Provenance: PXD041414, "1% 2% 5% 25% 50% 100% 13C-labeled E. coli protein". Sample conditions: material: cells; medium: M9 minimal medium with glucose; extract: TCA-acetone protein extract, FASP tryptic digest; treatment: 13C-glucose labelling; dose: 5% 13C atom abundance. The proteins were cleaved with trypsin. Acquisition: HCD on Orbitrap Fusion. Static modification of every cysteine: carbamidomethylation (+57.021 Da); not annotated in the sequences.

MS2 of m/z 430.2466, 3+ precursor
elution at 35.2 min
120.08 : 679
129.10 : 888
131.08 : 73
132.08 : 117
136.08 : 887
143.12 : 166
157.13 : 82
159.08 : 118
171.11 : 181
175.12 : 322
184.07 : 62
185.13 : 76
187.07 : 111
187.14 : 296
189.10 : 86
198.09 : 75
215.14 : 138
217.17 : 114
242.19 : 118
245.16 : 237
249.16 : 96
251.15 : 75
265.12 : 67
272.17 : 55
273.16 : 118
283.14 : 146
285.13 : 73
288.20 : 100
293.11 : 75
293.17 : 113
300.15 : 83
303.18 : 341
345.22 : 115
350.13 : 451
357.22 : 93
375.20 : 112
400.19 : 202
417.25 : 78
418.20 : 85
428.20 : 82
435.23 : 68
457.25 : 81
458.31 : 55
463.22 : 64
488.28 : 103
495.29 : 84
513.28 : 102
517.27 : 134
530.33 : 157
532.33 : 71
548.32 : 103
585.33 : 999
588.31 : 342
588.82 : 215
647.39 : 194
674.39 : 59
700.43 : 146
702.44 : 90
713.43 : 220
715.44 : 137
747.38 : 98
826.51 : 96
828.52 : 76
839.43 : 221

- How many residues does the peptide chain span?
  11 amino acid residues.

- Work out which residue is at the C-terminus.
  R = arginine.

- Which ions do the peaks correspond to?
  175.12 (y(1) +R) | 375.20 (y(3) +AE) | 488.28 (y(4) +L) | 585.33 (y(5) +P) | 293.17 (y(5)^2) | 713.43 (y(6) +K) | 357.22 (y(6)^2) | 826.51 (y(7) +L) | 495.29 (y(8)^2 +Y) | 171.11 (b(2) +LG) | 300.15 (b(3) +E) | 463.22 (b(4) +Y) | 143.12 (a(2)) | 350.13 (int(GEY)) | 136.08 (Y immonium)

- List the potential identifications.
  LGEYLKPLAER [firm, 99%]

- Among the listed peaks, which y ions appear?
  y1, y3, y4, y5, y6, y7 and y8.